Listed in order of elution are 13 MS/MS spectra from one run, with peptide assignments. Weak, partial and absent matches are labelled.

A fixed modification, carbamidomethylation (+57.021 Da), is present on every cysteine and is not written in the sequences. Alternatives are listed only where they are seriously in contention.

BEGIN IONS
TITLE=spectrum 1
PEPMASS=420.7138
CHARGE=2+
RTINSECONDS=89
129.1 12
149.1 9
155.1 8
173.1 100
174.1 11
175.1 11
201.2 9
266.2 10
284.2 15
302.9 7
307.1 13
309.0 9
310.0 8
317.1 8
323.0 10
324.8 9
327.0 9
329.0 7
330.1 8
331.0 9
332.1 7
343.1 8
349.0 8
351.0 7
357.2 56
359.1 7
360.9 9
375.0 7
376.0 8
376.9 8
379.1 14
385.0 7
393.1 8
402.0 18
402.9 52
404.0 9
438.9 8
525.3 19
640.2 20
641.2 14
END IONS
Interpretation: TVDGPSHK
Conf.: 50%
Fragment annotation: 173.1 [a2]; 640.2 [y6]; 525.3 [y5]; 284.2 [y2]; 129.1 [y1-18]; 266.2 [y2-18]; 201.2 [b2]

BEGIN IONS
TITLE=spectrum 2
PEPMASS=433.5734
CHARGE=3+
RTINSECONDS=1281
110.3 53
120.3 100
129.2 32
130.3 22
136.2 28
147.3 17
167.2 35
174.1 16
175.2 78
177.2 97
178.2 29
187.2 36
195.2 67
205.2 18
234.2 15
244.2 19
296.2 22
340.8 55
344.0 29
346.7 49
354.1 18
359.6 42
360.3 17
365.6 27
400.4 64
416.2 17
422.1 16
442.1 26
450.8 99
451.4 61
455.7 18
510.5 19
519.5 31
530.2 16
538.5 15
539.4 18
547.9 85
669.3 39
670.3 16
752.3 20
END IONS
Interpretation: GFGHTLGNALRR
Conf.: 95%
Chemical formula: C56H91N21O15
Bonds covered: 6 of 11
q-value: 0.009
Stretches of unproven order: G1-F2, G7-R11
Fragment annotation: 120.3 [Imm-F]; 450.8 [y8^2+]; 177.2 [a2]; 547.9 [y10^2+]; 175.2 [y1]; 400.4 [y7^2+]; 110.3 [Imm-H]; 346.7 [y9^3+]; 519.5 [y9^2+]; 344.0 [y6^2+]; 365.6 [y10^3+]; 244.2 [b3-18]; 510.5 [y9-18^2+]; 205.2 [b2]; 234.2 [a3]

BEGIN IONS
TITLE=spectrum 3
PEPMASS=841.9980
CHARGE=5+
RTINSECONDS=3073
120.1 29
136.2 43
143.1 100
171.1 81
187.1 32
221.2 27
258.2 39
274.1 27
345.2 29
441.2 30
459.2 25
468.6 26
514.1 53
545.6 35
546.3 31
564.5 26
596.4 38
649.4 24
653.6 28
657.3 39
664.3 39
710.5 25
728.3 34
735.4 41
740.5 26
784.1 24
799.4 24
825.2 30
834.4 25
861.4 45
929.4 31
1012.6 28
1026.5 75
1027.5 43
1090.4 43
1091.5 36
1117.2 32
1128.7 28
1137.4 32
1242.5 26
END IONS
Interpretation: VASGEAGGITQHIGAYHVETENGM[+15.9949]ITFLDTPGHAAFTSM[+15.9949]R
Conf.: 90%
Chemical formula: C181H277N51O61S2
Bonds covered: 10 of 39
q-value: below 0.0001
Stretches of unproven order: V1-A2, G4-I25, L28-D29, P31-H33, F36-R40
Fragment annotation: 143.1 [a2]; 171.1 [b2]; 1090.4 [y10]; 136.2 [Imm-Y]; 258.2 [b3]; 657.3 [y5]; 596.4 [y11^2+]; 1091.5 [y10 isotope]; 728.3 [y6]; 120.1 [Imm-F]; 834.4 [y15^2+]; 710.5 [y13^2+]; 784.1 [y14^2+]; 799.4 [y7]

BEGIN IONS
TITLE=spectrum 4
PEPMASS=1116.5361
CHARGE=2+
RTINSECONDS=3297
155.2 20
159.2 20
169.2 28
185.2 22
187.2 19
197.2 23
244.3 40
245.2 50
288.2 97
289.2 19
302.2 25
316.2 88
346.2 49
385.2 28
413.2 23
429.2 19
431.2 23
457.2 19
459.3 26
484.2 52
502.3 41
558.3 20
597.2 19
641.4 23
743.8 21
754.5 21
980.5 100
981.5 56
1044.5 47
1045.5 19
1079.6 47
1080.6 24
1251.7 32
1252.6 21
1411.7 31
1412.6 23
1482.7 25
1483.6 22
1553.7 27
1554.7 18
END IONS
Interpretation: SVDEAIAACGDVPEIM[+15.9949]VIGGGR
Conf.: 90%
Chemical formula: C92H154N26O34S2
Bonds covered: 9 of 21
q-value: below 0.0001
Stretches of unproven order: S1-V2, I6-V12, P13-M16, G20-R22
Fragment annotation: 484.2 [b5-18]; 346.2 [y4]; 1044.5 [y10]; 502.3 [b5]; 169.2 [b2-18]; 459.3 [y5]; 302.2 [b3]; 431.2 [b4]; 413.2 [b4-18]; 159.2 [a2]; 558.3 [y6]; 187.2 [b2]; 597.2 [b6-18]; 289.2 [y3]; 1045.5 [y10 isotope]

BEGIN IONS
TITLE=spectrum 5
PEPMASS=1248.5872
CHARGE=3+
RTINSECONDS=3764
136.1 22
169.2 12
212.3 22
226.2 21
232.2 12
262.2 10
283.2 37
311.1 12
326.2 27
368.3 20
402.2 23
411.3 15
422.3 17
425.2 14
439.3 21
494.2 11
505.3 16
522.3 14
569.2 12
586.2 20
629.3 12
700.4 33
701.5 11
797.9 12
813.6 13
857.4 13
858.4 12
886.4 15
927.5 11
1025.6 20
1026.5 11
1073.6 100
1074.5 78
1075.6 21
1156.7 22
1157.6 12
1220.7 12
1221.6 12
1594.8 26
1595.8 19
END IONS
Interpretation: YFNPVGAHPSGDM[+15.9949]GEDPQGIPNNLM[+15.9949]PYIAQVAVGR
Conf.: 90%
Chemical formula: C164H247N45O52S2
Bonds covered: 11 of 34
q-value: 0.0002
Stretches of unproven order: Y1-F2, V5-H8, P9-L24, P26-Y27, Q30-V31, A32-V33, G34-R35
Fragment annotation: 1073.6 [y10]; 1074.5 [y10 isotope]; 283.2 [a2]; 700.4 [y7]; 402.2 [y4]; 136.1 [Imm-Y]; 505.3 [b4-17]; 886.4 [b8]; 425.2 [b3]; 522.3 [b4]; 813.6 [y8]; 232.2 [y2]; 311.1 [b2]; 1220.7 [y11]; 629.3 [y6]; 494.2 [a4]; 701.5 [y7 isotope]

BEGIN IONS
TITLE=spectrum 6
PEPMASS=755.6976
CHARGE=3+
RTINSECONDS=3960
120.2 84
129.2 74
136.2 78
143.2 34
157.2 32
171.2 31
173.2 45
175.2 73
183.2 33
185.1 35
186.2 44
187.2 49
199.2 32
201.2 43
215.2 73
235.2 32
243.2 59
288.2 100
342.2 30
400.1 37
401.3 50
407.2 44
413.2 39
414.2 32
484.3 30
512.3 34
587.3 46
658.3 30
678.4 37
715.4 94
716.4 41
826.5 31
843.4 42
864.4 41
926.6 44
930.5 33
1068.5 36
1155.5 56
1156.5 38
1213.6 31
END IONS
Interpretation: GDDFITLNAEQAM[+15.9949]QGAADILR
Conf.: 90%
Chemical formula: C95H153N27O35S
Bonds covered: 8 of 20
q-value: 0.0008
Stretches of unproven order: G1-D2, D3-M13, A17-D18
Fragment annotation: 288.2 [y2]; 715.4 [y7]; 120.2 [Imm-F]; 175.2 [y1]; 401.3 [y3]; 587.3 [y5]; 173.2 [b2]; 201.2 [y3^2+]; 843.4 [y8]; 716.4 [y7 isotope]; 930.5 [b9-17]; 157.2 [y1-18]; 658.3 [y6]

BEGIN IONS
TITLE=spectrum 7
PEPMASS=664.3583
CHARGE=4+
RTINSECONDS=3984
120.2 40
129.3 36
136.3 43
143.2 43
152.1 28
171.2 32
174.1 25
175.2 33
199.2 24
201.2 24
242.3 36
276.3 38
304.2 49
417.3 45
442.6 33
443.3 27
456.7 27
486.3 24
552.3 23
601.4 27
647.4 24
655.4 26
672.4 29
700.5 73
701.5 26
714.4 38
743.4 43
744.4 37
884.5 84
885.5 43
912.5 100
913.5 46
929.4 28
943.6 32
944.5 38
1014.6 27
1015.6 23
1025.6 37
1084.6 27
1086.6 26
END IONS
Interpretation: SKGNVIDPLDM[+15.9949]VDGISLPELLEKR
Conf.: 90%
Chemical formula: C115H196N30O39S
Bonds covered: 6 of 23
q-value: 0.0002
Stretches of unproven order: S1-V5, I6-D7, P8-I15, S16-L17, P18-E22
Fragment annotation: 884.5 [y7]; 885.5 [y7 isotope]; 714.4 [b7]; 175.2 [y1]; 152.1 [y2^2+]; 1084.6 [y9]; 199.2 [b2-17]; 486.3 [b5]

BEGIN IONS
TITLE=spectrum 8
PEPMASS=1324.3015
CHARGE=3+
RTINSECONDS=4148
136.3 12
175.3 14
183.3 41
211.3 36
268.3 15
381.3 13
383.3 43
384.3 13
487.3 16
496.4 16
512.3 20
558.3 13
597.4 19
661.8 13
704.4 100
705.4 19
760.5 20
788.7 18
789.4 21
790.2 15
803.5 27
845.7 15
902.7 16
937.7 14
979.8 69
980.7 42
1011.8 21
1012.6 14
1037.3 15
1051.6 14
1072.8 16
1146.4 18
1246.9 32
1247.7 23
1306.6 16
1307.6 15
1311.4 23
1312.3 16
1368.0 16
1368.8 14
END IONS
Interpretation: LPLGDEYQEQLESNFADM[+15.9949]ANIGGRPGGAITAGCFLSR
Conf.: 90%
Chemical formula: C170H264N48O58S2
Bonds covered: 8 of 36
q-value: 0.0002
Stretches of unproven order: L1-P2, L3-G4, E6-D17, M18-A19, I21-R24, P25-S36
Fragment annotation: 183.3 [a2]; 211.3 [b2]; 1011.8 [y20^2+]; 760.5 [y15^2+ or a7]; 597.4 [a6]; 1306.6 [y13]; 496.4 [b5]; 902.7 [y18^2+]; 845.7 [y17^2+]; 1307.6 [y13 isotope]; 175.3 [y1]; 381.3 [b4]; 136.3 [Imm-Y]

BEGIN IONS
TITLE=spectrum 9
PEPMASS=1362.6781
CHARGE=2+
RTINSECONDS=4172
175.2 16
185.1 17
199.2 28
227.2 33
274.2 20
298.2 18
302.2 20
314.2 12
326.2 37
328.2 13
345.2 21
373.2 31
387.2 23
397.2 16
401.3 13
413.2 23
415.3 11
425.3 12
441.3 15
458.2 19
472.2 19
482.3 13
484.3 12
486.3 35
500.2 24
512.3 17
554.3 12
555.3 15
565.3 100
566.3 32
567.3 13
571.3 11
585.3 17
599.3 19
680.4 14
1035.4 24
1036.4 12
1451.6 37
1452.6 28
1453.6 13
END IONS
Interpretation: ILASDVVSPLDVPGFDNSAM[+15.9949]DGYAVR
Conf.: 90%
Chemical formula: C119H186N30O41S
Bonds covered: 8 of 25
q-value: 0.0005
Stretches of unproven order: S4-D5, V7-D21, G22-Y23
Fragment annotation: 565.3 [y5]; 227.2 [b2]; 566.3 [y5 isotope]; 199.2 [a2]; 500.2 [b5]; 345.2 [y3]; 274.2 [y2]; 599.3 [b6]; 472.2 [a5]; 298.2 [b3]; 175.2 [y1]; 680.4 [y6 or b7-18]; 482.3 [b5-18]; 328.2 [y3-17]; 571.3 [a6]

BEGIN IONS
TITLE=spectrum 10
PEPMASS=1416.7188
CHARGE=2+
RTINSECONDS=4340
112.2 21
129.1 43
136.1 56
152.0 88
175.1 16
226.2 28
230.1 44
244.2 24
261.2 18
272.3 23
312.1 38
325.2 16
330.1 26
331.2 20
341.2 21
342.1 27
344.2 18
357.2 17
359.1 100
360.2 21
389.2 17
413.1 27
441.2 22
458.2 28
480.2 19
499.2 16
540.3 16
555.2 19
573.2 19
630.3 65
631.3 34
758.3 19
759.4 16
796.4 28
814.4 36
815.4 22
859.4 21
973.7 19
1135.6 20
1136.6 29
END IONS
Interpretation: DNEVDKILGLEIGADDYITKPFNPR
Conf.: 90%
Chemical formula: C126H198N32O42
Bonds covered: 11 of 24
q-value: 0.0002
Stretches of unproven order: D1-N2, K6-I7, L8-D16, Y17-I18, P21-N23
Fragment annotation: 359.1 [b3]; 630.3 [y5]; 136.1 [Imm-Y]; 230.1 [b2]; 814.4 [b7]; 631.3 [y5 isotope]; 458.2 [b4]; 796.4 [b7-18]; 342.1 [b3-17]; 272.3 [y2]; 441.2 [b4-17]; 815.4 [b7 isotope]; 859.4 [y7]; 360.2 [b3 isotope]; 341.2 [b3-18]; 1135.6 [y9]; 555.2 [b5-18]; 573.2 [b5]; 758.3 [y6]; 175.1 [y1]

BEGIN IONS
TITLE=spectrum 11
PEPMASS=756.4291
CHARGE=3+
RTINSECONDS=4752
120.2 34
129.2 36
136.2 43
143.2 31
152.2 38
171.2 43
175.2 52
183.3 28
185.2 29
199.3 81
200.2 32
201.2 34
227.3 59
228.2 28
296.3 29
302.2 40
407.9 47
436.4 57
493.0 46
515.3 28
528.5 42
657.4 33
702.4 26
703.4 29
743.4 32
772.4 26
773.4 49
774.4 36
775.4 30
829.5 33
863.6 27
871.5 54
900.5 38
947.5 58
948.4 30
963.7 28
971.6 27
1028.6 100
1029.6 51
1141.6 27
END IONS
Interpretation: VM[+15.9949]VIGAGVAGLAAIGAANSLGAIVR
Conf.: 90%
Chemical formula: C99H175N29O29S
Bonds covered: 10 of 24
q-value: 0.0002
Stretches of unproven order: V1-V8, A9-G10, L11-A12, N18-L20, G21-V24
Fragment annotation: 1028.6 [y11]; 871.5 [b10]; 175.2 [y1]; 1029.6 [y11 isotope]; 528.5 [b12^2+]; 900.5 [y9]; 829.5 [y8]; 743.4 [b8]; 515.3 [y5]; 1141.6 [y12]; 971.6 [y10]

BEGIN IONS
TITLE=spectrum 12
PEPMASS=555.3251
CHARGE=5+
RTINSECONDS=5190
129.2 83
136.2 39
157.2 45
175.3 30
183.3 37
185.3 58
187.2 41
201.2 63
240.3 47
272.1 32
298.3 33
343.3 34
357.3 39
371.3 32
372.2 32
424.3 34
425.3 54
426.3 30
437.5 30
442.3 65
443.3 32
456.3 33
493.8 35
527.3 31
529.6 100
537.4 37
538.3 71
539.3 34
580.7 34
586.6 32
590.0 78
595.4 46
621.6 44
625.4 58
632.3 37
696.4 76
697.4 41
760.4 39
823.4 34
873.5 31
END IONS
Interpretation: QRPVNLDLQTIRFPITAIASILHR
Conf.: 90%
Chemical formula: C125H210N38O33
Bonds covered: 7 of 23
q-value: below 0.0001
Stretches of unproven order: Q1-N5, L6-D7, L8-I18, L22-H23
Fragment annotation: 696.4 [y6]; 538.3 [y4]; 625.4 [y5]; 425.3 [y3]; 595.4 [b5]; 697.4 [y6 isotope]; 539.3 [y4 isotope]; 823.4 [b7]; 298.3 [b5^2+]; 175.3 [y1]

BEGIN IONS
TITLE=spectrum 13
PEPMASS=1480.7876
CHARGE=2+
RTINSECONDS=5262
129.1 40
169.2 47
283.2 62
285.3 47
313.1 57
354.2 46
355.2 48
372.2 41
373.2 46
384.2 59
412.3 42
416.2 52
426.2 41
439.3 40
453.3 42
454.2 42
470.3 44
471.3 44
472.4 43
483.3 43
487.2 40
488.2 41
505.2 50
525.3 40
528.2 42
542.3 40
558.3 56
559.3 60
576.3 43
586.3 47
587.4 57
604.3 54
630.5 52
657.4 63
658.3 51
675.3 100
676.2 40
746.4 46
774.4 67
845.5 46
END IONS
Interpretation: FGVSAAAAVAVAAGPVEAAEEKTEFDVILK
Conf.: 60%
Fragment annotation: 675.3 [b8]; 774.4 [b9]; 587.4 [y5]; 604.3 [b7]; 586.3 [b7-18]; 373.2 [y3 or b4-18]; 845.5 [b10]; 676.2 [b8 isotope]; 129.1 [y1-18]

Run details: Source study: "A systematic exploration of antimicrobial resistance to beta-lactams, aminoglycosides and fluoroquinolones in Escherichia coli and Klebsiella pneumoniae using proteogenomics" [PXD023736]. Taxonomy: Escherichia coli. Overnight Mueller-Hinton II broth cultures pelleted; lysis in deoxycholate buffer with heat and sonication, reduction, alkylation, acetone precipitation, trypsin digestion; nano-LC C18 90-min gradient, Orbitrap Fusion Lumos DDA, HCD with ion trap MS/MS. Sample conditions: material: cell pellet; medium: Mueller-Hinton II broth; time: overnight culture. Enzymatic digestion was performed using trypsin. The peptide ions were fragmented by HCD; the mass spectrometer was Orbitrap Fusion Lumos. Fragment tolerance: 0.5 m/z.